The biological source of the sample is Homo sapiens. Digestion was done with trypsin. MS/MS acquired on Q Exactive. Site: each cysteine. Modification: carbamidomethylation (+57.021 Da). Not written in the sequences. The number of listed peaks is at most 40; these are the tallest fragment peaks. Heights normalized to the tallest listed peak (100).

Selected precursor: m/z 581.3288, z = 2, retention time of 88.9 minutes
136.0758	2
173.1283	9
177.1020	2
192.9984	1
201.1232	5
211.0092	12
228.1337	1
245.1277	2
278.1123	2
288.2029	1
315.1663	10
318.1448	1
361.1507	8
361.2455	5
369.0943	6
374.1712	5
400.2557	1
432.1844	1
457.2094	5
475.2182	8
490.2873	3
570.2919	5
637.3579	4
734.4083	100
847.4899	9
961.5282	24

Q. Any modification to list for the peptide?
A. No, there is none to report.

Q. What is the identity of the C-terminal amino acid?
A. The residue is lysine (K).

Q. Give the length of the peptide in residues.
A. It contains 10 residues.

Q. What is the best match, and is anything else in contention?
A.
* SLNIPFETLK: high, 99%

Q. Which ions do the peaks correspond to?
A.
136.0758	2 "none"
173.1283	9 "a2+"
177.1020	2 "none"
192.9984	1 "none"
201.1232	5 "b2+"
211.0092	12 "none"
228.1337	1 "LN internal"
245.1277	2 "PF internal"
278.1123	2 "none"
288.2029	1 "none"
315.1663	10 "b3+"
318.1448	1 "none"
361.1507	8 "none"
361.2455	5 "y3+"
369.0943	6 "none"
374.1712	5 "PFE internal"
400.2557	1 "none"
432.1844	1 "none"
457.2094	5 "none"
475.2182	8 "PFET internal"
490.2873	3 "y4+"
570.2919	5 "none"
637.3579	4 "y5+"
734.4083	100 "y6+"
847.4899	9 "y7+"
961.5282	24 "y8+"